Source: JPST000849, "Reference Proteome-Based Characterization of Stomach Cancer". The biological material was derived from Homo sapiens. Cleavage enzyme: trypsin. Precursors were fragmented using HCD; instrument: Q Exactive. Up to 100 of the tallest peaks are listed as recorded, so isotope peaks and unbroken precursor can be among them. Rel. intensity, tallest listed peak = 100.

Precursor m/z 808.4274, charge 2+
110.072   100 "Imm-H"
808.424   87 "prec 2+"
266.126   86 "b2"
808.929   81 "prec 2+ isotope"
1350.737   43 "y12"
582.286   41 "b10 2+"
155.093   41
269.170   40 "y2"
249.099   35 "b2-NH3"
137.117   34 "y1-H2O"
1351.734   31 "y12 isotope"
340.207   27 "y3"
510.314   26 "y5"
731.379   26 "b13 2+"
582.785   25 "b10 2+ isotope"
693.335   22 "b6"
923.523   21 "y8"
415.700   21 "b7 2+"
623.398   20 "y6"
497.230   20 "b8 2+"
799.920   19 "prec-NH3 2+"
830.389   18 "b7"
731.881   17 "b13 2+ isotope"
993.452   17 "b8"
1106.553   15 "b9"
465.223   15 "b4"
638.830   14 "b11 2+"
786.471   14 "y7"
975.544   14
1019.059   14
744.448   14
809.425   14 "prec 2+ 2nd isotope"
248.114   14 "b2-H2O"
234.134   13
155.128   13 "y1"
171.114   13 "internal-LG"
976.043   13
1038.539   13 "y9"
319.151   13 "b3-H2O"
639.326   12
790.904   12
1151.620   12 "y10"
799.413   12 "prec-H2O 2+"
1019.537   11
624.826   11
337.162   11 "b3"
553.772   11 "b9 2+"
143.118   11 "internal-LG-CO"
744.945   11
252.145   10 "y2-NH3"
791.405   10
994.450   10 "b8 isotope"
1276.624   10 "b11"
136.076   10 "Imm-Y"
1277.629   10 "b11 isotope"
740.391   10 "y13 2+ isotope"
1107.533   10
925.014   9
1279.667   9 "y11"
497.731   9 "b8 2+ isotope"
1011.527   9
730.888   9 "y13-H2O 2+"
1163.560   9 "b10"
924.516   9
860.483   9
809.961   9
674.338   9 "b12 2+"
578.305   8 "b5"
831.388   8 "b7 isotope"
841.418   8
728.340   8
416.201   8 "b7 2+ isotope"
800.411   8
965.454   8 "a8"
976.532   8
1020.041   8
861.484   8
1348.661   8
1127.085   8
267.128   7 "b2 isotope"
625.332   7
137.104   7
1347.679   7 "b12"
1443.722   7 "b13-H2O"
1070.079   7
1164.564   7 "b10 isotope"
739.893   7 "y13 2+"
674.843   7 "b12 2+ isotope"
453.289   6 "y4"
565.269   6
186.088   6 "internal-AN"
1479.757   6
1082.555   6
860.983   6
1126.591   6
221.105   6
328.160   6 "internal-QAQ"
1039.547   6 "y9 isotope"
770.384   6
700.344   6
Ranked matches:
1. HQAQIDHYLGLANK[Label:13C(6)15N(2)] - very high, 99%
Modifications: a heavy SILAC label on K14; Calculated mass: 1614.8358 Da; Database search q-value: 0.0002; Protein: Reticulon-4 (RTN4, Q9NQC3); Residues: 1158-1171; Protein's organism: Homo sapiens; Order not fixed by the main ion series: none